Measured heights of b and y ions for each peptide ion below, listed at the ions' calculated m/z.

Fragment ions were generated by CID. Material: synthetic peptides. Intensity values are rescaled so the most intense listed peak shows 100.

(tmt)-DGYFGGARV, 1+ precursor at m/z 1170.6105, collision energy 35
565.28 1 b_3
712.35 2 b_4
769.37 2 b_5
826.39 100 b_6
897.43 2 b_7
1053.53 9 b_8

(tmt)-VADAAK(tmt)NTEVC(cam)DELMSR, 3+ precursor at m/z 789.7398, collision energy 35
262.15 1 y_2
329.24 10 b_1
393.19 3 y_3
400.28 10 b_2
506.28 16 y_4
507.82 12 b_6++
515.30 60 b_3
564.84 12 b_7++
569.75 1 y_9++
586.34 4 b_4
615.37 11 b_8++
635.32 59 y_5
657.38 6 b_5
677.29 2 y_11++
679.89 44 b_9++
729.42 22 b_10++
750.35 3 y_6
809.44 6 b_11++
855.92 8 y_12++
866.95 93 b_12++
891.44 4 y_13++
910.38 10 y_7
926.96 100 y_14++
931.47 46 b_13++
984.47 11 y_15++
988.01 24 b_14++
1009.44 14 y_8
1019.99 37 y_16++
1053.53 10 b_15++
1097.05 20 b_16++
1138.49 5 y_9
1239.53 4 y_10
1353.58 6 y_11

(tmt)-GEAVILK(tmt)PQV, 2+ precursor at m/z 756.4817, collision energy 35
287.19 2 b_1
343.20 6 y_3
416.23 11 b_2
487.27 14 b_3
585.39 100 b_7++
586.34 28 b_4
633.91 1 b_8++
697.94 32 b_9++
699.42 26 b_5
700.46 20 y_4
812.51 19 b_6
813.54 19 y_5
926.62 18 y_6
1025.69 8 y_7
1096.73 8 y_8
1169.77 18 b_7
1225.77 1 y_9

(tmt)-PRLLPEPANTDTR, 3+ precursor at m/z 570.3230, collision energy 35
175.12 1 y_1
276.17 46 y_2
355.25 2 b_4++
387.69 3 y_7++
403.78 1 b_5++
468.30 12 b_6++
483.32 2 b_2
492.24 1 y_4
500.74 2 y_9++
516.82 5 b_7++
552.34 6 b_8++
557.28 12 y_10++
606.28 2 y_5
609.36 3 b_9++
613.82 1 y_11++
659.89 2 b_10++
677.32 3 y_6
709.49 11 b_4
717.40 100 b_11++
767.92 4 b_12++
774.37 7 y_7
935.59 4 b_6

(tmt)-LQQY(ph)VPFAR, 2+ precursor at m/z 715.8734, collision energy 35
245.64 4 y_4++
246.16 23 y_2
343.25 28 b_1
393.22 3 y_3
471.31 27 b_2
490.28 65 y_4
544.75 1 y_8++
589.35 13 y_5
599.37 18 b_3
832.38 14 y_6
842.40 30 b_4
941.47 100 b_5
960.43 6 y_7
1038.52 3 b_6
1088.49 1 y_8
1185.59 51 b_7
1256.63 35 b_8

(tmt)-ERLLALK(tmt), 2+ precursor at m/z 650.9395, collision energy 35
359.21 9 b_1
376.28 53 y_1
406.76 2 b_5++
463.31 10 b_6++
471.84 100 y_6++
489.36 20 y_2
515.31 25 b_2
560.40 21 y_3
628.40 22 b_3
673.48 16 y_4
741.48 8 b_4
786.57 38 y_5
812.52 8 b_5
925.60 35 b_6
942.67 9 y_6

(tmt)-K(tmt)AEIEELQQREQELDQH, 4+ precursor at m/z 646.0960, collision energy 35
394.26 2 b_3++
515.32 2 b_5++
579.84 4 b_6++
605.01 2 b_11+++
636.38 2 b_7++
690.71 13 b_13+++
700.41 2 b_8++
712.35 1 y_11++
728.41 7 b_14+++
764.44 1 b_9++
766.75 100 b_15+++
769.35 1 y_6
809.44 20 b_16+++
971.04 1 b_12++
1035.57 2 b_13++
1149.62 4 b_15++

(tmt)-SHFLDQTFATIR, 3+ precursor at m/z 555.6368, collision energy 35
175.12 2 y_1
227.63 2 b_2++
230.65 2 y_4++
288.20 4 y_2
301.17 41 b_3++
304.18 1 y_5++
317.20 2 b_1
354.71 1 y_6++
357.71 33 b_4++
389.25 14 y_3
415.22 100 b_5++
418.73 2 y_7++
454.26 61 b_2
460.29 34 y_4
476.25 2 y_8++
479.25 42 b_6++
529.78 34 b_7++
532.79 3 y_9++
601.33 29 b_3
603.31 7 b_8++
606.32 8 y_10++
607.36 65 y_5
638.83 10 b_9++
674.85 2 y_11++
689.35 4 b_10++
708.40 49 y_6
714.41 12 b_4
829.44 15 b_5
836.46 28 y_7
951.49 31 y_8
957.50 2 b_6
1064.57 5 y_9

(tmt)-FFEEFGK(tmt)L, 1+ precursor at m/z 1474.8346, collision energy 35
489.36 2 y_2
524.31 2 b_2
546.38 6 y_3
653.35 9 b_3
693.45 13 y_4
782.39 19 b_4
822.49 11 y_5
929.46 14 b_5
951.53 6 y_6
986.48 9 b_6
1098.60 18 y_7
1343.74 100 b_7

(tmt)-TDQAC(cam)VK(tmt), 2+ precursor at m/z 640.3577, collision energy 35
331.22 8 b_1
353.71 2 y_4++
376.28 39 y_1
417.74 1 y_5++
446.24 100 b_2
475.34 18 y_2
574.30 33 b_3
635.37 6 y_3
645.34 6 b_4
706.41 25 y_4
805.37 17 b_5
834.47 80 y_5
904.44 15 b_6
949.50 20 y_6

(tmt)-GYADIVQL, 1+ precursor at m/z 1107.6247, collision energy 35
450.26 9 b_2
521.29 10 b_3
587.34 24 y_5
636.32 100 b_4
658.38 38 y_6
749.40 50 b_5
821.44 11 y_7
848.47 44 b_6
976.53 19 b_7